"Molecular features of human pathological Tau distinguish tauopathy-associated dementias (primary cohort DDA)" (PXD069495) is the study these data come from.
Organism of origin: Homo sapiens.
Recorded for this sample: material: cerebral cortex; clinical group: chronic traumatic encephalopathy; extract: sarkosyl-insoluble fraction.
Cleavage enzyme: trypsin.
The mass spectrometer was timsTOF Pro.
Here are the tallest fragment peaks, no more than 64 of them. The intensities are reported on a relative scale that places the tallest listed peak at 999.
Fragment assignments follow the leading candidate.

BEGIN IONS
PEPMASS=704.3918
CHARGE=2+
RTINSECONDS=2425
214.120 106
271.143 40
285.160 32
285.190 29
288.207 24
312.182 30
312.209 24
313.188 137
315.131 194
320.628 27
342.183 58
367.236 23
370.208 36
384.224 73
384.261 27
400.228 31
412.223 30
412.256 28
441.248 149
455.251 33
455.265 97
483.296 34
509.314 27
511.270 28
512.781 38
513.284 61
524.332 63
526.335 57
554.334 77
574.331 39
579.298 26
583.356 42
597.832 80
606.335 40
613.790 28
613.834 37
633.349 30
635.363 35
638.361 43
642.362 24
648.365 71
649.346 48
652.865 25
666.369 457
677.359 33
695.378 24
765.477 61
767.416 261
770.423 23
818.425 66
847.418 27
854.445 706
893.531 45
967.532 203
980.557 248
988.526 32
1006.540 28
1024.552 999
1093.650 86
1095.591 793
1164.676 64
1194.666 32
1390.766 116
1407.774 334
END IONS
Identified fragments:
y2 +LR 288.207
y4 +HV 524.332
y6 +QL 765.477
y7 +Q 893.531
y8 +S 980.557
y9 +I 1093.650
y10 +A 1164.676
b3 +NEA 315.131
y10-NH3 2+ 574.331
y11-H2O 2+ 638.361
parent-H2O 2+ 695.378
parent 1407.774
Proposed peptide: NEAISQQLHVLR
Confidence: 0.90
Elemental formula: C60H102N20O19 | Precursor error: +4.3 ppm | Intensity explained: 18% | Backbone bonds with an ion: 7 of 11 | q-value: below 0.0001 | Protein match: Ectopic P granules protein 5 homolog (EPG5, Q9HCE0)